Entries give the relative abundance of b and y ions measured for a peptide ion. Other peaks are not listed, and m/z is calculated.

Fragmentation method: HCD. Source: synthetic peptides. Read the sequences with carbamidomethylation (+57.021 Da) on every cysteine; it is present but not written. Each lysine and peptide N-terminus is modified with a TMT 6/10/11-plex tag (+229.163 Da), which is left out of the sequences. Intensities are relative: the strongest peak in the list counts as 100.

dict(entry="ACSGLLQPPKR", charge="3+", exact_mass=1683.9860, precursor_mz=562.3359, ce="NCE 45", peaks={175.119: (34, "y1"), 301.207: (19, "b1"), 315.218: (3, "y3²⁺"), 363.745: (15, "y4²⁺"), 427.774: (2, "y5²⁺"), 461.238: (18, "b2"), 484.316: (4, "y6²⁺"), 532.377: (2, "y2"), 540.858: (2, "y7²⁺"), 548.270: (16, "b3"), 605.291: (100, "b4"), 612.885: (2, "y9²⁺"), 629.430: (10, "y3"), 692.900: (4, "y10²⁺"), 718.376: (75, "b5"), 726.482: (46, "y4"), 755.944: (2, "b10²⁺"), 831.460: (22, "b6"), 854.541: (7, "y5"), 959.518: (12, "b7"), 967.625: (11, "y6"), 1080.709: (2, "y7"), 1137.731: (6, "y8"), 1224.763: (6, "y9"), 1384.793: (1, "y10")})

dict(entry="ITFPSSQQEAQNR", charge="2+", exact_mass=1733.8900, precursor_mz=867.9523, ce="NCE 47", peaks={175.119: (50, "y1"), 343.254: (100, "b1"), 373.183: (1, "y6²⁺"), 444.302: (76, "b2"), 488.258: (30, "y4"), 591.370: (49, "b3"), 617.300: (5, "y5"), 688.423: (2, "b4"), 745.359: (6, "y6"), 775.455: (9, "b5"), 862.487: (5, "b6"), 873.417: (2, "y7"), 960.449: (3, "y8"), 990.546: (2, "b7"), 1047.481: (3, "y9"), 1144.534: (7, "y10")})

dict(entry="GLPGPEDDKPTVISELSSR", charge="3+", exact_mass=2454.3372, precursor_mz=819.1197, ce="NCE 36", peaks={175.119: (24, "y1"), 262.151: (5, "y2"), 287.192: (65, "b1"), 349.183: (6, "y3"), 400.276: (98, "b2"), 462.267: (23, "y4"), 497.328: (3, "b3"), 554.350: (15, "b4"), 591.310: (4, "y5"), 678.342: (14, "y6"), 684.382: (33, "b9²⁺"), 723.430: (100, "y11²⁺"), 732.909: (2, "b10²⁺"), 780.445: (7, "b6"), 780.943: (31, "y12²⁺"), 783.432: (9, "b11²⁺"), 791.426: (14, "y7"), 832.967: (11, "b12²⁺"), 838.457: (7, "y13²⁺"), 889.509: (7, "b13²⁺"), 890.494: (8, "y8"), 895.472: (16, "b7"), 902.978: (1, "y14²⁺"), 933.025: (4, "b14²⁺"), 951.505: (12, "y15²⁺"), 980.015: (9, "y16²⁺"), 991.542: (5, "y9"), 997.546: (9, "b15²⁺"), 1010.499: (31, "b8"), 1028.542: (49, "y17²⁺"), 1054.088: (2, "b16²⁺"), 1085.084: (2, "y18²⁺"), 1088.595: (37, "y10"), 1097.604: (2, "b17²⁺"), 1141.120: (7, "b18²⁺"), 1445.853: (4, "y11"), 1560.879: (1, "y12"), 1902.002: (2, "y15")})

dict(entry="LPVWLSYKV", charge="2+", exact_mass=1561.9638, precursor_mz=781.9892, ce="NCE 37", peaks={343.254: (100, "b1"), 440.307: (9, "b2"), 475.344: (21, "y2"), 539.375: (15, "b3"), 638.407: (17, "y3"), 723.450: (9, "b8²⁺"), 725.440: (51, "y4"), 838.524: (32, "y5"), 925.571: (8, "b6"), 1024.603: (21, "y6"), 1123.671: (6, "y7"), 1220.724: (60, "y8")})

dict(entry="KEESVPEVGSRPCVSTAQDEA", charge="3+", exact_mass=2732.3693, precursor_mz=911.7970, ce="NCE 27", peaks={219.098: (3, "y2"), 334.124: (11, "y3"), 358.739: (5, "b2²⁺"), 423.260: (11, "b3²⁺"), 462.183: (11, "y4"), 466.776: (22, "b4²⁺"), 516.310: (100, "b5²⁺"), 533.220: (5, "y5"), 564.837: (5, "b6²⁺"), 629.358: (32, "b7²⁺"), 634.268: (3, "y6"), 678.892: (30, "b8²⁺"), 707.403: (14, "b9²⁺"), 721.300: (5, "y7"), 750.919: (3, "b10²⁺"), 828.970: (38, "b11²⁺"), 851.889: (27, "y16²⁺"), 932.545: (5, "b4"), 957.511: (3, "b13²⁺"), 1007.046: (24, "b14²⁺"), 1031.614: (24, "b5"), 1050.562: (19, "b15²⁺"), 1077.452: (8, "y10"), 1101.085: (22, "b16²⁺"), 1136.604: (51, "b17²⁺"), 1200.633: (43, "b18²⁺"), 1257.709: (5, "b7"), 1258.147: (30, "b19²⁺"), 1377.606: (8, "y13"), 1476.675: (3, "y14"), 1702.770: (8, "y16")})

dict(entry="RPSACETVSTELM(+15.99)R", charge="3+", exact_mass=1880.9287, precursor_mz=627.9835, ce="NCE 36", peaks={175.119: (61, "y1"), 193.639: (7, "b1²⁺"), 285.682: (2, "b3²⁺"), 321.200: (7, "b4²⁺"), 386.271: (10, "b1"), 401.216: (12, "b5²⁺"), 435.238: (10, "y3"), 465.737: (51, "b6²⁺"), 516.261: (66, "b7²⁺"), 564.281: (7, "y4"), 565.795: (44, "b8²⁺"), 609.311: (34, "b9²⁺"), 641.393: (5, "b4"), 659.835: (24, "b10²⁺"), 665.329: (10, "y5"), 724.356: (100, "b11²⁺"), 752.361: (29, "y6"), 780.898: (22, "b12²⁺"), 851.429: (12, "y7"), 854.416: (7, "b13²⁺"), 930.466: (12, "b6"), 952.477: (10, "y8"), 1031.514: (12, "b7"), 1130.583: (7, "b8"), 1447.705: (5, "b11")})

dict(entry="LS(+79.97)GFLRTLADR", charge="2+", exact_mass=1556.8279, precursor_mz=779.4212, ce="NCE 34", peaks={175.119: (100, "y1"), 290.146: (2, "y2"), 343.254: (16, "b1"), 361.183: (3, "y3"), 474.267: (3, "y4"), 510.253: (3, "b2"), 524.799: (8, "y9²⁺"), 575.315: (6, "y5"), 634.852: (2, "b9²⁺"), 692.365: (9, "b10²⁺"), 714.343: (1, "b4"), 731.416: (16, "y6"), 1048.590: (3, "y9"), 1383.724: (3, "b10")})